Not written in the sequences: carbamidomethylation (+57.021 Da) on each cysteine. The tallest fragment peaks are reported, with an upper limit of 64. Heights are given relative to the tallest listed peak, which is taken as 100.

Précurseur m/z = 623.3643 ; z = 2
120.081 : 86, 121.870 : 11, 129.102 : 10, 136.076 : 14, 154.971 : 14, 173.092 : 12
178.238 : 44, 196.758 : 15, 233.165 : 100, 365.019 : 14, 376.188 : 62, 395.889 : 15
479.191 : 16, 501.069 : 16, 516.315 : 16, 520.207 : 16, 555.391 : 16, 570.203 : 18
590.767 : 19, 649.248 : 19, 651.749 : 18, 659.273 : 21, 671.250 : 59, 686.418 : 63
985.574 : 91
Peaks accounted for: a(2) = 233.165; y(9) = 985.574; Imm-F = 120.081; y(6) = 686.418; b(3) = 376.188; y(4) = 516.315; y(1)-H2O = 129.102
Possible peptides:
* FLDALAVLQQK - very likely
Chemical formula: C58H96N14O16
Theoretical neutral mass: 1244.7129 Da
Bond coverage: 4 of 10
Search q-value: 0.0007
From protein: rRNA biogenesis protein RRP5 (LOC113504910, A0A7E5WR43)
Organism: Trichoplusia ni
Observed mass: 1244.714 Da
Residues the ladder does not order: F1-L2, A4-L5, A6-V7, L8-K11

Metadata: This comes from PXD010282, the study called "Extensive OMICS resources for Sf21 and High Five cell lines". Species listed for the study: Spodoptera frugiperda and Trichoplusia ni. Sample details: strain: High Five; material: cells; extract: tryptic peptides, high pH reversed-phase prefractionated; method: MaxQuant Andromeda peak list, HCD FTMS. The digestion used trypsin. These are deconvoluted peaks, so an ion of higher charge, the precursor included, can appear at its 1+ m/z.